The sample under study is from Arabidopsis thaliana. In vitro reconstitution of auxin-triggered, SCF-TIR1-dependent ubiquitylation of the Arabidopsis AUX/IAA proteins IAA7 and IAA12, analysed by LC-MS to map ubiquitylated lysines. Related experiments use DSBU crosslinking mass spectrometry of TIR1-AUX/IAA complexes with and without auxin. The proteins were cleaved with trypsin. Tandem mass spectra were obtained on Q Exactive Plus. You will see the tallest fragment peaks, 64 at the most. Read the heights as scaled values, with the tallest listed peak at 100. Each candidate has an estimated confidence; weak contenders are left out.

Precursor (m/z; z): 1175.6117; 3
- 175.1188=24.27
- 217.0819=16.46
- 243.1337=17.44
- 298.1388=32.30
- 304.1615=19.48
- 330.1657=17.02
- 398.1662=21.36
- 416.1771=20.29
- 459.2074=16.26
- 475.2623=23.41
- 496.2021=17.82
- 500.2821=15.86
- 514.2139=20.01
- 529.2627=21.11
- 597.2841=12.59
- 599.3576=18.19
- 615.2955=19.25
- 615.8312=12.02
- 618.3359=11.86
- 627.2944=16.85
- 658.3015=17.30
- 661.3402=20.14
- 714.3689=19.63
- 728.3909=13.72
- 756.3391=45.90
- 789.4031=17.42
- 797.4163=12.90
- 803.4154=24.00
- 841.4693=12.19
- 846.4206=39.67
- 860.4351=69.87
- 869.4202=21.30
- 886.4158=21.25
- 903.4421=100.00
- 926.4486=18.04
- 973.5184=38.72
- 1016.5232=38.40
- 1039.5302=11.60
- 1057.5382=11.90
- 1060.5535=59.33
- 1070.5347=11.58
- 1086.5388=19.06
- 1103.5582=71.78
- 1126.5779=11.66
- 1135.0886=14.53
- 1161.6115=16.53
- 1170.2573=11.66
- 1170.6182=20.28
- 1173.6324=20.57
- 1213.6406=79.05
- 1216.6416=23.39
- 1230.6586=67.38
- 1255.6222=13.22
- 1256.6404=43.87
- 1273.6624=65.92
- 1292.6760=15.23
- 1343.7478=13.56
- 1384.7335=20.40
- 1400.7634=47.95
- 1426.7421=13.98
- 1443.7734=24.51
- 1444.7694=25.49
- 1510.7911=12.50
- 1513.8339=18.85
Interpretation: (carb)-GVSELEVGKSNLPAESELELGLGLSLGGGAWKER
Posterior probability: 65%
Other contenders: anything else, 35%
Marked peaks: y1 at 175.1188 | int. SE at 217.0819 | int. EL at 243.1337 | int. PAE at 298.1388 | y2 at 304.1615 | int. SEL at 330.1657 | b4-18 at 398.1662 | b4 at 416.1771 | int. SELE at 459.2074 | int. PAESE at 514.2139 | b5 at 529.2627 | y12^2+ at 615.8312 | y4 at 618.3359 | int. PAESEL at 627.2944 | b6 at 658.3015 | y6-18 at 728.3909 | y7 at 803.4154 | y8 at 860.4351 | y9 at 973.5184 | y10 at 1060.5535 | y22-17^2+ at 1126.5779 | y22^2+ at 1135.0886 | y11 at 1173.6324 | y12-17 at 1213.6406 | y12 at 1230.6586 | b12 at 1256.6404 | y13 at 1343.7478 | y27^2+ at 1384.7335 | y14 at 1400.7634 | y15 at 1513.8339